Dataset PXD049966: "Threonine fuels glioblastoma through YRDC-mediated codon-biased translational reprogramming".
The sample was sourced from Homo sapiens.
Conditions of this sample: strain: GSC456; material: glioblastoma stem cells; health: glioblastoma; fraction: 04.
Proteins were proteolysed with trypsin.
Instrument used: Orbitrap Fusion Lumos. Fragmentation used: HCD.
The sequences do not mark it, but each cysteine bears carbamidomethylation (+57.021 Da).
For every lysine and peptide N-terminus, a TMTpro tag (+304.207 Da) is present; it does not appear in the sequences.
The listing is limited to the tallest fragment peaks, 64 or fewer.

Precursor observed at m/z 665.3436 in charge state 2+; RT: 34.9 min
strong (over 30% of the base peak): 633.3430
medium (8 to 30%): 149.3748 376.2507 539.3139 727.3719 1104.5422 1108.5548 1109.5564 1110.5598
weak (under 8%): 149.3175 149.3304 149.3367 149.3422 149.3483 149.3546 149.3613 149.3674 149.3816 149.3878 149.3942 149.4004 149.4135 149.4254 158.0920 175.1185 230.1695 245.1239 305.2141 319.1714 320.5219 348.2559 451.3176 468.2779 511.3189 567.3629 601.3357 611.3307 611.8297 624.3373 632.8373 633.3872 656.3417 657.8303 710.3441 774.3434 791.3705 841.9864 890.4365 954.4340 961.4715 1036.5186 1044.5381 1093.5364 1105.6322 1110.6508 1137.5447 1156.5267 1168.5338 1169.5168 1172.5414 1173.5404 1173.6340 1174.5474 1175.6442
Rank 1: AYPPTSM(ox)SR, probability 90%
Modified residues: oxidation on M7; Molecular formula: C51[13C]7H93N13[15N]2O18S; Monoisotopic mass: 1328.6719 Da; Explained intensity: 49%; Bond coverage: 3 of 8; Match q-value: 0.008; Protein: NAD(P)H-hydrate epimerase (NAXE, Q8NCW5); Location: 98-106; Species: Homo sapiens; Residues whose order the peaks leave open: P3-S8
Peak labels:
y1-NH3	158.09
y1	175.12
y2-NH3	245.12
tag ion	305.21
a1	348.26
b1	376.25
a2	511.32
b2	539.31
prec-CH4SO(2+)	633.34
prec-H2O(2+)	656.34
y7-CH4SO	727.37
y7-NH3	774.34
y7	791.37
y8-CH4SO	890.44
y8	954.43
b8-H2O	1137.54